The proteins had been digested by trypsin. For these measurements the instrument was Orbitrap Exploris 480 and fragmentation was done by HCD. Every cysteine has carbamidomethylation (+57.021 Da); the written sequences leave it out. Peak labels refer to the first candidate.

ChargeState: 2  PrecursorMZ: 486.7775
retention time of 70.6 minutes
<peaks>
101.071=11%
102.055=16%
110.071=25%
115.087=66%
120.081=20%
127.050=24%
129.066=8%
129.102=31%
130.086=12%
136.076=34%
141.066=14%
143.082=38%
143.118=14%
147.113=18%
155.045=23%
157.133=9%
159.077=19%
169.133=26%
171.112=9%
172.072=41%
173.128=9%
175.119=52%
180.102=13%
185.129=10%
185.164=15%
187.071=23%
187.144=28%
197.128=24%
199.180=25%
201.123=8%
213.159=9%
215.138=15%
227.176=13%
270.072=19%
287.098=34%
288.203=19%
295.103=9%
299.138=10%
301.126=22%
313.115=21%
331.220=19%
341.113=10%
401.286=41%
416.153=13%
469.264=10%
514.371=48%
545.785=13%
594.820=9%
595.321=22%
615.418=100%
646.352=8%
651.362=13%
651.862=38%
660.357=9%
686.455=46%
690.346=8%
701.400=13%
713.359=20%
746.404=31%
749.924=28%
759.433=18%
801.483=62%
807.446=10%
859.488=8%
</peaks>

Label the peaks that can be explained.
- y(1) +R, 175.119
- y(2) +L, 288.203
- y(3) +L, 401.286
- y(4) +L, 514.371
- y(5) +T, 615.418
- y(6) +A, 686.455
- y(7) +D, 801.483
- b(2) +GN, 172.072
- b(3) +D, 287.098
- b(2)-NH3, 155.045
- b(3)-NH3, 270.072

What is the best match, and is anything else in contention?
1. GNDATLLLR | confident, 99%

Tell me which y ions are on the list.
y1, y2, y3, y4, y5, y6 and y7.

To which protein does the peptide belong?
Chemotaxis protein CheA (cheA1, Q1MLH1, Rhizobium johnstonii), residues 200 to 208 (shared; other genes: 16).

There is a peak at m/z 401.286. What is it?
It is y(3) at m/z 401.286: the last 3 residues (LLR), charge 1+.